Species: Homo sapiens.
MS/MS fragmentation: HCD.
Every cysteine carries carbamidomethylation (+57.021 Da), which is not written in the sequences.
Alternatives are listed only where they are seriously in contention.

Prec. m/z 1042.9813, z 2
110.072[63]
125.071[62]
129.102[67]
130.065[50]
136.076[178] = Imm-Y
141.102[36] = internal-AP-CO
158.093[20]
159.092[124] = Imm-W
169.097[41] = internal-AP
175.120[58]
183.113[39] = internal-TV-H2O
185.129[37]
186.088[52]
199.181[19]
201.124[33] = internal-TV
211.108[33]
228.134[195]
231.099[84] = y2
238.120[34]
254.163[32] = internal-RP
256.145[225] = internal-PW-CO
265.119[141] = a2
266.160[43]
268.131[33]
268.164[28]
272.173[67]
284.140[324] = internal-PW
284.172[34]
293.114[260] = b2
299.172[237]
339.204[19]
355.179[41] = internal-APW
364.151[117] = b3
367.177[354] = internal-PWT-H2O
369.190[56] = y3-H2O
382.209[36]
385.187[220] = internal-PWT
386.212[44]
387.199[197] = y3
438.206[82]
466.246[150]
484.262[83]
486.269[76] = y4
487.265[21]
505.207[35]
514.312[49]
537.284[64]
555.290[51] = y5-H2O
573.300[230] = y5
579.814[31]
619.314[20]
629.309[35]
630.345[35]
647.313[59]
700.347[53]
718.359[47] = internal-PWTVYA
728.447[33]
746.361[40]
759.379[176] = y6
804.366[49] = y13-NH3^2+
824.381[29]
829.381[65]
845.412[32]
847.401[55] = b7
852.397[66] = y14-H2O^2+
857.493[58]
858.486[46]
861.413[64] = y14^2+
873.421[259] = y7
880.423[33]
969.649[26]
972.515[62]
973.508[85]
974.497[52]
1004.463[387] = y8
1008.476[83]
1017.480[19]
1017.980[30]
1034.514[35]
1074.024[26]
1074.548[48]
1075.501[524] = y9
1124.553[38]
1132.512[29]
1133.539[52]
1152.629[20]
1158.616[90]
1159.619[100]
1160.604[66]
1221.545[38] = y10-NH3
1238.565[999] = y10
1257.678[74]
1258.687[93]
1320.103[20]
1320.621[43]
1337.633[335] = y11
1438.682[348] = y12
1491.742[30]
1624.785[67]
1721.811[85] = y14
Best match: YEAPWTVYAMNWSVRPD
Confidence: very strong
Alternative assignments: none
Modifications: none | Bonds covered: 13 of 16 | Protein: DDB1- and CUL4-associated factor 7 (DCAF7, P61962) | Protein positions: 13-29 | Measured neutral mass: 2083.948 Da